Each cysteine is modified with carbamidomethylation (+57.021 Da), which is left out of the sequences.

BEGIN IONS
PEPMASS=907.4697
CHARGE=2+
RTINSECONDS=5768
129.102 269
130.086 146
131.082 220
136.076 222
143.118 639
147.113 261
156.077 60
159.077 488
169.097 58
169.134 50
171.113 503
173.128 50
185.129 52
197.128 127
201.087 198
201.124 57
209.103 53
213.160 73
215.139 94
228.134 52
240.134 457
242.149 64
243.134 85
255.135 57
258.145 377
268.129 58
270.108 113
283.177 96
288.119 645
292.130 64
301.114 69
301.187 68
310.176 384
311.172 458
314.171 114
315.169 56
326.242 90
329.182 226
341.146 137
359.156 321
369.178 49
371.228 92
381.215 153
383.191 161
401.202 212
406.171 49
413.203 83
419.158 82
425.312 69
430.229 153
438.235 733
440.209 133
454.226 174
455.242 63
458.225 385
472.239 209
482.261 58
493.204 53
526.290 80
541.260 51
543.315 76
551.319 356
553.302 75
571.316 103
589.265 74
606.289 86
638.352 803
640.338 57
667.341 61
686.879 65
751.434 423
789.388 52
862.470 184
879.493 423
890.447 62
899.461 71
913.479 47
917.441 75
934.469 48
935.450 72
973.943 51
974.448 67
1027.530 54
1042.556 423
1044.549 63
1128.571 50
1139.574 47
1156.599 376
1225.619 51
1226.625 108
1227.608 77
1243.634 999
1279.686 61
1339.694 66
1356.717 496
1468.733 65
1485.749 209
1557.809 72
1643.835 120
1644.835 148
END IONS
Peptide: AVSAELSNYQLSLGAYK
Posterior probability: 99%
Elemental formula: C81H128N20O27
Monoisotopic mass: 1812.9258 Da
Share of listed intensity explained: 78%
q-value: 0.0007
Protein: Fibrinogen C-terminal domain-containing protein (NEMVEDRAFT_v1g123220, A7SLX6)
Residues: 81-97
Organism: Nematostella vectensis
Measured neutral mass: 1812.925 Da
Cleavage: one end was not made by the enzyme
Fragment ions: 129.102 y1-H2O, 130.086 y1-NH3, 131.082 int. SA-CO, 136.076 Y immonium, 143.118 a2, 147.113 y1, 159.077 int. SA, 171.113 b2, 173.128 int. LS-CO, 201.087 int. AE, 201.124 int. LS, 215.139 int. EL-CO, 240.134 b3-H2O, 242.149 int. QL, 243.134 int. EL, 258.145 b3, 270.108 int. SAE-H2O, 288.119 int. SAE, 292.130 int. YQ, 301.187 a4, 310.176 y2, 311.172 b4-H2O, 314.171 int. AEL, 315.169 int. LSN, 329.182 b4, 371.228 int. LSLG, 381.215 y3, 401.202 int. SAEL, 406.171 int. NYQ, 430.229 a5, 438.235 y4, 440.209 b5-H2O, 458.225 b5, 493.204 int. SNYQ, 551.319 y5, 553.302 b6-H2O, 638.352 y6, 751.434 y7, 862.470 y8-NH3, 879.493 y8, 917.441 b9-H2O, 935.450 b9, 1042.556 y9, 1139.574 y10-NH3, 1156.599 y10, 1225.619 y11-H2O, 1243.634 y11, 1339.694 y12-NH3, 1356.717 y12, 1468.733 y13-NH3, 1485.749 y13, 1643.835 y15, 1644.835 y15 13C

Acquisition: The sample was taken from Nematostella vectensis. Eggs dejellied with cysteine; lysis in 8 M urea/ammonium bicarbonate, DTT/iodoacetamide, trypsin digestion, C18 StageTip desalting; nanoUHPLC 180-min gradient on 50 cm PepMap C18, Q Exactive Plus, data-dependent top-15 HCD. Digestion protease: trypsin. Frag. method: HCD.